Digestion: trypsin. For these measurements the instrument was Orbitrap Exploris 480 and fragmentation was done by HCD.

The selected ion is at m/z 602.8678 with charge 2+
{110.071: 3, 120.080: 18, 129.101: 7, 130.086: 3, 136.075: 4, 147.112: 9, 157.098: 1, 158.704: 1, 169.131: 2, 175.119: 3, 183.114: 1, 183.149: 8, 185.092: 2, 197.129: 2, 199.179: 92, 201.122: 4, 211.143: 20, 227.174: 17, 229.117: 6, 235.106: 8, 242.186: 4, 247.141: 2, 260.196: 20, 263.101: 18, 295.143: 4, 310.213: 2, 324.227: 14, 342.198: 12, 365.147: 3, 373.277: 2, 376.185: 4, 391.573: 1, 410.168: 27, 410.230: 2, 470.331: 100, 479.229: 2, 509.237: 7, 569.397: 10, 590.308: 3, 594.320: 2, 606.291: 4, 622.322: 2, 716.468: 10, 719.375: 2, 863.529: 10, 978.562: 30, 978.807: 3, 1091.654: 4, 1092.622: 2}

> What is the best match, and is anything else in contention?
IIDFFVPIIK 99%

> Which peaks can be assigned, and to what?
y4 = 470.331, a2 = 199.179, y8 = 978.562, int(DFF) = 410.168, int(PI) = 211.143, y2 = 260.196, int(DF) = 263.101, immonium F = 120.080, b2 = 227.174, int(PII) = 324.227, b3 = 342.198, y5 = 569.397, y6 = 716.468, y7 = 863.529, y1 = 147.112, int(DF-CO) = 235.106, int(PI-CO) = 183.149, y1-H2O = 129.101, int(DFFV) = 509.237, int(ID) = 229.117, int(ID-CO) = 201.122, int(FF) = 295.143, int(IDF) = 376.185, y9 = 1091.654, y2-H2O = 242.186, y1-NH3 = 130.086, int(FV) = 247.141, int(VPI) = 310.213, y3 = 373.277, int(VP) = 197.129, int(VP-CO) = 169.131

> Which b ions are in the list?
b2 and b3.